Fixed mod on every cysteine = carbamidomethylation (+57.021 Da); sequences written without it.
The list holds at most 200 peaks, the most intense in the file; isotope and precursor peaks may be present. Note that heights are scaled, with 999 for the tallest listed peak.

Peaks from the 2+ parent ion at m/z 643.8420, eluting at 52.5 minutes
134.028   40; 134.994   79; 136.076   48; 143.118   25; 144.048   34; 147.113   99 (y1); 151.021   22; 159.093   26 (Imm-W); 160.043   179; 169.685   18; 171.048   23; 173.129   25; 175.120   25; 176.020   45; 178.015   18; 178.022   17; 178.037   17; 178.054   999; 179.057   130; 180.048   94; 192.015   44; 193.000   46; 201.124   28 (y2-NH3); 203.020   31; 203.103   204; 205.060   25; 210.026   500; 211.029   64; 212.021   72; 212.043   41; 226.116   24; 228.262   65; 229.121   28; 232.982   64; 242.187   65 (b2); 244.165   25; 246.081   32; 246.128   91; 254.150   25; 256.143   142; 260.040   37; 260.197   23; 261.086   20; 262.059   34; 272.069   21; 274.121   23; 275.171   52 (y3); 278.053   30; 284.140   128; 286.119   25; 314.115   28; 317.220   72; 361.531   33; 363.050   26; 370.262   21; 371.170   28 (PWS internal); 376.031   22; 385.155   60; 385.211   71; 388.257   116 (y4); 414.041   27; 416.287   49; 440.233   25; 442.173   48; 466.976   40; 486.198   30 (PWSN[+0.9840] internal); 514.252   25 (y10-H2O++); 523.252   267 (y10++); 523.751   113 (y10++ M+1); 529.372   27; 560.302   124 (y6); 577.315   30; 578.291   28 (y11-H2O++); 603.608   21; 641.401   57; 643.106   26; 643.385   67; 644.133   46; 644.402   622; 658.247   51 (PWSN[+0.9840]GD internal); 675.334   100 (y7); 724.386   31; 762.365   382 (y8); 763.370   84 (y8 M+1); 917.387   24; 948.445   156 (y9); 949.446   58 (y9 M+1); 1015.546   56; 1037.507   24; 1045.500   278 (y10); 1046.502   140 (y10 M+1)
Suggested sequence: LKPWSN[+0.9840]GDIGAK
Estimated probability: 99%
Runners-up: none close
Modifications: deamidation on N6 | Formula: C58H91N15O18 | Bonds covered: 8 of 11 | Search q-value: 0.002 | Order taken from the database: L1-K2, G7-D8, G10-A11

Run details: Species of origin: Temnothorax nylanderi. The digest was prepared with trypsin. The instrument was Q Exactive HF, and the fragmentation method was HCD.